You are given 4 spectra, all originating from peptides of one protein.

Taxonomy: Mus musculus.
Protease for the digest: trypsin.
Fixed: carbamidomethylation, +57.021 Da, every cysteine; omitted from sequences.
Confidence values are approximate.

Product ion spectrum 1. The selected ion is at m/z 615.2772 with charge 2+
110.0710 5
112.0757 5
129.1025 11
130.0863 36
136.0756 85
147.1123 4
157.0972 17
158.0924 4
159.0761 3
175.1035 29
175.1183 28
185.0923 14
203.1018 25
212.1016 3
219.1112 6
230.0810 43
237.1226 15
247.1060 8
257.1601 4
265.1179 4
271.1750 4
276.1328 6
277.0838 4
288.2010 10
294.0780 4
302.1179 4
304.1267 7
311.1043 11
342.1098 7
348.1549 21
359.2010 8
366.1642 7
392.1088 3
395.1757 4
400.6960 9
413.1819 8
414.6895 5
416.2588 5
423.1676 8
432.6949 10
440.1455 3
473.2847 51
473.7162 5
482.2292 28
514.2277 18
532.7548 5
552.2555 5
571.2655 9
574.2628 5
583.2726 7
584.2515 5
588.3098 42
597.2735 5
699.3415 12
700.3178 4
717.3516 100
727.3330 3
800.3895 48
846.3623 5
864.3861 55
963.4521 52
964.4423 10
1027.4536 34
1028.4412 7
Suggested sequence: TTYM(+15.99)EDGQIR (99%)
Matched peaks:
imm. Y 136.0756
y1-NH3 158.0924
y1 175.1183
b2-H2O 185.0923
b2 203.1018
internal TY-CO 237.1226
internal TY-H2O 247.1060
internal TY 265.1179
y2-NH3 271.1750
internal M(+15.99)E 277.0838
y2 288.2010
internal YM(+15.99) 311.1043
b3-H2O 348.1549
b3 366.1642
internal M(+15.99)ED 392.1088
y7-CH4SO²⁺ 400.6960
y3 416.2588
y7²⁺ 432.6949
internal YM(+15.99)E 440.1455
y4 473.2847
y8-CH4SO²⁺ 482.2292
y8²⁺ 514.2277
prec-CH4SO²⁺ 583.2726
y5 588.3098
y6-H2O 699.3415
y6-NH3 700.3178
y6 717.3516
y7-CH4SO 800.3895
y7-H2O 846.3623
y7 864.3861
y8-CH4SO 963.4521
y8 1027.4536

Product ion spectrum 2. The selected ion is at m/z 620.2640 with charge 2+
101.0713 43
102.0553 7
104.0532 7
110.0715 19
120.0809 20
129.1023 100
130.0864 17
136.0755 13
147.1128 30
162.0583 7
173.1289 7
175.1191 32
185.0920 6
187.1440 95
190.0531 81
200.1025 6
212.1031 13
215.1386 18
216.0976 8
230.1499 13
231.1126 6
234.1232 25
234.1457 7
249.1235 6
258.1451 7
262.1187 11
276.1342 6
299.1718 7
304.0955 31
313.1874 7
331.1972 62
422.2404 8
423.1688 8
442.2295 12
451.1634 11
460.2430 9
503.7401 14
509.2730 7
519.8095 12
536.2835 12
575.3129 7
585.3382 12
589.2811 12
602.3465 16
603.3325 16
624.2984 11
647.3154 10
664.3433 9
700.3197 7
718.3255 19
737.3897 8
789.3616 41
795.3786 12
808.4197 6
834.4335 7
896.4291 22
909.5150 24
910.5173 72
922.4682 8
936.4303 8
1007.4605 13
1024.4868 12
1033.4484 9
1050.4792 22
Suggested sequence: (+42.01)-M(+15.99)NFAEEEPSK (99%)
Matched peaks:
imm. E 102.0553
imm. M 104.0532
imm. F 120.0809
y1-H2O 129.1023
y1-NH3 130.0864
y1 147.1128
a1 162.0583
b1 190.0531
y2 234.1457
b2 304.0955
y3-H2O 313.1874
y3 331.1972
a3 423.1688
y4-H2O 442.2295
b3 451.1634
y4 460.2430
y5 589.2811
y6-H2O 700.3197
y6 718.3255
y7 789.3616
y8 936.4303
y9-NH3 1033.4484
y9 1050.4792

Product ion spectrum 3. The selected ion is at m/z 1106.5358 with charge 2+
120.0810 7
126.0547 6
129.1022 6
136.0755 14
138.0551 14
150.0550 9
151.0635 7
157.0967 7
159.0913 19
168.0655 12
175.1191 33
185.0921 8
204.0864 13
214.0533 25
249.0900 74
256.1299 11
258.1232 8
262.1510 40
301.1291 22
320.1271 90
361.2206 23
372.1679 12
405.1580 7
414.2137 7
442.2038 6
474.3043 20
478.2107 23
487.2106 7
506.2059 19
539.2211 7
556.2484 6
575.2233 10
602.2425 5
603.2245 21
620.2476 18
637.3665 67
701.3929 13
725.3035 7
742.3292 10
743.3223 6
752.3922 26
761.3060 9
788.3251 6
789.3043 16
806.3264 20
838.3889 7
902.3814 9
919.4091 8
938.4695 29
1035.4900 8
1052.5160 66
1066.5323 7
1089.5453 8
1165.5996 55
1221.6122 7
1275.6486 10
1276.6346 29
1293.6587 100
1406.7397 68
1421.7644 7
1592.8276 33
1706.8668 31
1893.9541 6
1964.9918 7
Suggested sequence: TM(+15.99)AWNWIQLNWDYLVSR (99%)
Matched peaks:
imm. Y 136.0755
imm. W 159.0913
y1 175.1191
b2-CH4SO 185.0921
b2 249.0900
b3-CH4SO 256.1299
internal AW 258.1232
y2 262.1510
internal WN 301.1291
b3 320.1271
y3 361.2206
internal AWN 372.1679
internal M(+15.99)AW 405.1580
internal NWI 414.2137
y4 474.3043
a4 478.2107
internal WNW 487.2106
b4 506.2059
b5-CH4SO 556.2484
b5-H2O 602.2425
b5-NH3 603.2245
b5 620.2476
y5 637.3665
b6-CH4SO 742.3292
y6 752.3922
b6-H2O 788.3251
b6-NH3 789.3043
b6 806.3264
b7-NH3 902.3814
b7 919.4091
y7 938.4695
y8-NH3 1035.4900
y8 1052.5160
y9 1165.5996
y10-H2O 1275.6486
y10-NH3 1276.6346
y10 1293.6587
y11 1406.7397
y12 1592.8276
y13 1706.8668

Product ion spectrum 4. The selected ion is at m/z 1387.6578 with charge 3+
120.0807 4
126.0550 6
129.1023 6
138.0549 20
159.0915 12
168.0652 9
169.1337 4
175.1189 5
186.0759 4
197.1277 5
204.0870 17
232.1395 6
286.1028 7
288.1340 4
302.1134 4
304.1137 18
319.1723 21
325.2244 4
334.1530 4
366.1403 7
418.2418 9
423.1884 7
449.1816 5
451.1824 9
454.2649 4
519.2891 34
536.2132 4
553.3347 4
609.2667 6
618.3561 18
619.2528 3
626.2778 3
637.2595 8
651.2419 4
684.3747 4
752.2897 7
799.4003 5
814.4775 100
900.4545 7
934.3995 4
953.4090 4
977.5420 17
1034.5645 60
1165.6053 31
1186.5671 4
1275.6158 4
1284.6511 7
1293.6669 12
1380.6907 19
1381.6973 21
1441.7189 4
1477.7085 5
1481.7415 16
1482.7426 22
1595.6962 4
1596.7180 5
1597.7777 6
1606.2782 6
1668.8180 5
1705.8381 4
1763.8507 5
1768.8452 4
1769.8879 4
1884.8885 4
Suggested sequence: TSDFWDSLQEASNLPVKEVMDTWTSQMGYPVVTVSGR (99%)
Matched peaks:
imm. F 120.0807
imm. W 159.0915
internal PV-CO 169.1337
y1 175.1189
internal PV 197.1277
y2 232.1395
b3-H2O 286.1028
internal TW 288.1340
internal WD 302.1134
b3 304.1137
y3 319.1723
internal PVK 325.2244
internal FW 334.1530
y4 418.2418
a4 423.1884
internal DFW 449.1816
b4 451.1824
internal PVKE 454.2649
y5 519.2891
internal SDFW 536.2132
internal PVKEV 553.3347
a5 609.2667
y6 618.3561
b5-H2O 619.2528
b5 637.2595
internal PVKEVM 684.3747
b6 752.2897
y8 814.4775
b8-H2O 934.3995
y9 977.5420
y10 1034.5645
y11 1165.6053
y23-NH3²⁺ 1275.6158
y12 1293.6669
y13 1380.6907
y13 isotope 1381.6973
y14 1481.7415
y14 isotope 1482.7426

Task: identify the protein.
Glutamyl aminopeptidase (Enpep, P16406).

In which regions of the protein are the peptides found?
MNFAEEEPSK (1-10), TTYMEDGQIR (198-207), TSDFWDSLQEASNLPVKEVMDTWTSQMGYPVVTVSGR (508-544), TMAWNWIQLNWDYLVSR (856-872).

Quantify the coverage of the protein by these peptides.
Of the 945 residues in the protein, the peptides cover 74, or 8%.